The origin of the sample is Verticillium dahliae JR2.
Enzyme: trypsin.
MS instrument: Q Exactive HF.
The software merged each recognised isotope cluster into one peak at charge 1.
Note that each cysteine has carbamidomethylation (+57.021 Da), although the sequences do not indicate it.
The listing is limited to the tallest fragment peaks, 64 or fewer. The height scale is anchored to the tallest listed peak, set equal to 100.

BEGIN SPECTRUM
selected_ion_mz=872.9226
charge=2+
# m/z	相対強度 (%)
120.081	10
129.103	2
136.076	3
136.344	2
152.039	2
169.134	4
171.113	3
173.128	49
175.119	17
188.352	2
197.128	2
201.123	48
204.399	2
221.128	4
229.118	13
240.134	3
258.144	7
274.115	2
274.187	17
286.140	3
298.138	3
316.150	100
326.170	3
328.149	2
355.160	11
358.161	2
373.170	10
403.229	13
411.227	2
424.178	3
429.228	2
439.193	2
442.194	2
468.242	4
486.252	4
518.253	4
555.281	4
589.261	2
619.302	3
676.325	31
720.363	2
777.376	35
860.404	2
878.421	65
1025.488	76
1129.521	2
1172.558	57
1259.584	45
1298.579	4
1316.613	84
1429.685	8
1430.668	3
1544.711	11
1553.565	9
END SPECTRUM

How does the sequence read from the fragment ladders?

From precursor m/z 872.9226 and charge 2+, the neutral mass comes to 1743.831 Da.

y ions, from the C-terminus, starting at water plus a proton (19.018):
y1 175.119: +156.101 = R
y2 274.187: +99.068 = V
y3 403.229: +129.042 = E
y4 518.253: +115.024 = D
y5 619.302: +101.049 = T
y6 676.325: +57.023 = G
y7 777.376: +101.051 = T
y8 878.421: +101.045 = T
y9 1025.488: +147.067 = F
y10 1172.558: +147.070 = F
y11 1259.584: +87.026 = S
y12 1316.613: +57.029 = G
y13 1429.685: +113.072 = L/I
y14 1544.711: +115.026 = D
The whole peptide (MH+) lies 200.13 above the last y ion, matching a gap (could be L/I + S, or T + V, in either order)

Reading the b ions from the N-terminus, with a proton (1.007) as the start:
b2 201.123: +200.116 = a gap (could be L/I + S, or T + V, in either order)
b3 316.150: +115.027 = D
b4 429.228: +113.078 = L/I
b5 486.252: +57.024 = G
b7 720.363: +234.111 = a gap (could be A + Y, or F + S, or H + P, in either order)

From these steps alone: [gap 200.116]DLGSFFTTGTDEVR. Any L could be I.

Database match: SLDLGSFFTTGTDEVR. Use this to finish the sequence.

200.116 = SL (calculated 200.116)
Calculated mass 1743.832 Da; observed 1743.831 Da.

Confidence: firm
Explained peaks: 120.081 is immonium F, 171.113 is internal LG, 173.128 is a2, 175.119 is y1, 201.123 is b2, 229.118 is internal LD, 240.134 is internal LGS-H2O, 258.144 is internal LGS, 274.187 is y2, 286.140 is internal DLG, 298.138 is b3-H2O, 316.150 is b3, 373.170 is internal DLGS, 403.229 is y3, 411.227 is b4-H2O, 429.228 is b4, 468.242 is b5-H2O, 486.252 is b5, 518.253 is y4, 555.281 is b6-H2O, 619.302 is y5, 676.325 is y6, 720.363 is b7, 777.376 is y7, 860.404 is y8-H2O, 878.421 is y8, 1025.488 is y9, 1172.558 is y10, 1259.584 is y11, 1298.579 is y12-H2O, 1316.613 is y12, 1429.685 is y13, 1544.711 is y14